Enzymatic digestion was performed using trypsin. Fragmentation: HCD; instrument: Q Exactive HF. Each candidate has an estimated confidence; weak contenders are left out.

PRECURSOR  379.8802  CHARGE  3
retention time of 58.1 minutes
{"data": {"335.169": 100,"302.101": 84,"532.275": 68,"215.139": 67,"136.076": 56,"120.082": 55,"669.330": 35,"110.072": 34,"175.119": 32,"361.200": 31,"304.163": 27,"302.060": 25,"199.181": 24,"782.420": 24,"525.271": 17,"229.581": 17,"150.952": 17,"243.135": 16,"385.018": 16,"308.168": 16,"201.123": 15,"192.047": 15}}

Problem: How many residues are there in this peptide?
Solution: It contains 9 residues.

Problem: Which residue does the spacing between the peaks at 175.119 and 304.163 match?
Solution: The match is glutamate (E): gap 129.044, residue mass 129.043.

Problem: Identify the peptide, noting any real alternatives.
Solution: LLEIHVEER (confident, 99%)

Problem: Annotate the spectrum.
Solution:
- 110.072: immonium H
- 175.119: y1
- 199.181: a2
- 215.139: internal-LE-28
- 243.135: internal-LE
- 304.163: y2
- 335.169: y5^2+
- 532.275: y4
- 669.330: y5
- 782.420: y6

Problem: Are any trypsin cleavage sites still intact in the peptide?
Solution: No.

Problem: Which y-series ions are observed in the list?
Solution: y1, y2, y4, y5 and y6.

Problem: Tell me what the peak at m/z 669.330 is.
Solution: The peak at m/z 669.330 is the ion y5, which here means the last 5 residues (HVEER), charge 1+.